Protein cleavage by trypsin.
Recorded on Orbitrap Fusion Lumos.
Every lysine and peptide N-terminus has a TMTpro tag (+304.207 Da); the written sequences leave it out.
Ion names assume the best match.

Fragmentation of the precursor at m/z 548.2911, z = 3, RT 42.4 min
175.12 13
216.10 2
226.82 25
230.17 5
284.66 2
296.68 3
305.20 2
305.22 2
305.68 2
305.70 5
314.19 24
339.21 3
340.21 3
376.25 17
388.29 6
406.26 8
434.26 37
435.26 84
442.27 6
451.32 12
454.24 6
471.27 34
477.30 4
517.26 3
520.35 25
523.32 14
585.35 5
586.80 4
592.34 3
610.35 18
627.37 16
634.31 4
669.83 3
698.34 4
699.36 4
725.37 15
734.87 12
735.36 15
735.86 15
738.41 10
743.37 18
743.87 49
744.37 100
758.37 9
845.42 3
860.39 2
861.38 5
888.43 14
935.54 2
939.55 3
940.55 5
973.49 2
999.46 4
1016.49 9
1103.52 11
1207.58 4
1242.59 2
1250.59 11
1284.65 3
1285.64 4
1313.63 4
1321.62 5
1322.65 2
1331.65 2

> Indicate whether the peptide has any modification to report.
The answer is no.

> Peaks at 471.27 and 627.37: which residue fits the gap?
The distance between the peaks is 156.10, which fits the residue mass of arginine (R), 156.10.

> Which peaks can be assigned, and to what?
* 175.12 = y1
* 305.68 = y5-NH3^2
* 314.19 = y5^2
* 376.25 = b1
* 454.24 = y4-NH3
* 471.27 = y4
* 517.26 = y8^2
* 523.32 = b2
* 586.80 = b7^2
* 592.34 = b3-H2O
* 610.35 = b3
* 627.37 = y5
* 634.31 = y10^2
* 699.36 = b9^2
* 725.37 = y6-NH3
* 738.41 = b4
* 888.43 = y7-NH3
* 1016.49 = b6
* 1103.52 = y9-NH3
* 1250.59 = y10-NH3

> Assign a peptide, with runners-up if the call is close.
AFSQYDRPQAR (high)